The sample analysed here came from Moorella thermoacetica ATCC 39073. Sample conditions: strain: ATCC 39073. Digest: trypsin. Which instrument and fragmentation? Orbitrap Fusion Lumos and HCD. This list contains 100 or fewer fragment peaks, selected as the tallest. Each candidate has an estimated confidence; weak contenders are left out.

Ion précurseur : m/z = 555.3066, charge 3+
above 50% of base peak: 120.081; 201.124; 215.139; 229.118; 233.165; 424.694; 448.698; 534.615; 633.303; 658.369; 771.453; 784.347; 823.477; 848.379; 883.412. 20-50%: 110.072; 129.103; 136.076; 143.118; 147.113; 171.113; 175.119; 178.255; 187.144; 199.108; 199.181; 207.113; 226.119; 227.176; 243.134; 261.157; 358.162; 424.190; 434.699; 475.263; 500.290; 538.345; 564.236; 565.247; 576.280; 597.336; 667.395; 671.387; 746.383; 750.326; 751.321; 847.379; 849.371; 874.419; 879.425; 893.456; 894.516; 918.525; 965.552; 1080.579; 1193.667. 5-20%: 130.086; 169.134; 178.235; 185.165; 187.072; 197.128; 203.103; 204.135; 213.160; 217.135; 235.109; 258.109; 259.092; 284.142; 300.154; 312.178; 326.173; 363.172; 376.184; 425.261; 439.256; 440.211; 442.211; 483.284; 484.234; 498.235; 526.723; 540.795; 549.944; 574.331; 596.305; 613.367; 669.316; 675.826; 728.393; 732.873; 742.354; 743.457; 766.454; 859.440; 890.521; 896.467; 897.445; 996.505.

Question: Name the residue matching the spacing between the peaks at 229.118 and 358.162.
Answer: Observed 129.044, residue mass 129.043, matched to glutamate (E).

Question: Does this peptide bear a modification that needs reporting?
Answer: No, there is none to report.

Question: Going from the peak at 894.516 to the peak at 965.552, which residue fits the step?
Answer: Spacing 71.036 -> alanine (A), residue mass 71.037.

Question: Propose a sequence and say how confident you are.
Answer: VEEILDAAGVELLHR - 99%

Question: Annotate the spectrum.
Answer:
imm H: 110.072
y1: 175.119
a2: 201.124
b2: 229.118
int(DAA): 258.109
int(LDA): 300.154
y2: 312.178
b3: 358.162
y3: 425.261
y9^2+: 483.284
y4: 538.345
y10^2+: 540.795
y11^2+: 597.336
y5: 667.395
y6: 766.454
y7: 823.477
y8: 894.516
y9: 965.552
y10: 1080.579
y11: 1193.667

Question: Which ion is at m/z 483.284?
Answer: The signal at m/z 483.284 is annotated y9^2+: the last 9 residues (AAGVELLHR), charge 2+.